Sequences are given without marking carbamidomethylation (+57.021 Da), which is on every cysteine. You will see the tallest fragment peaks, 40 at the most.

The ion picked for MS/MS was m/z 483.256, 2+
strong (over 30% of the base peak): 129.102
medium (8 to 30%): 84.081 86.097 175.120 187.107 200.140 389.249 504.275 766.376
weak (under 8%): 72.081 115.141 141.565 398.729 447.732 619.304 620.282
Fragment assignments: 84.081: immonium K-17; 86.097: immonium L/I; 175.120: y1; 200.140: b2; 389.249: y3; 447.732: y7^2; 504.275: y4; 619.304: y5; 766.376: y6
First choice: AKFDDLTR
Probability correct: 99%
Close rivals: none
Elemental formula: C42H68N12O14
Explained intensity: 47%
Bond coverage: 6 of 7
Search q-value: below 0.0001
Taxon: Streptococcus pneumoniae
Neutral mass: 964.497 Da

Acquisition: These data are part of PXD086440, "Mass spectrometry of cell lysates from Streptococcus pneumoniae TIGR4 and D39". Species listed for the study: Streptococcus pneumoniae TIGR4 and Streptococcus pneumoniae D39. Sample details: strain: D39; genotype: wild type; material: cell lysate; extract: size-exclusion fractions 4-5, >10 kDa, SDS-PAGE band. The protease here was trypsin. Note that the instrument was Q Exactive HF.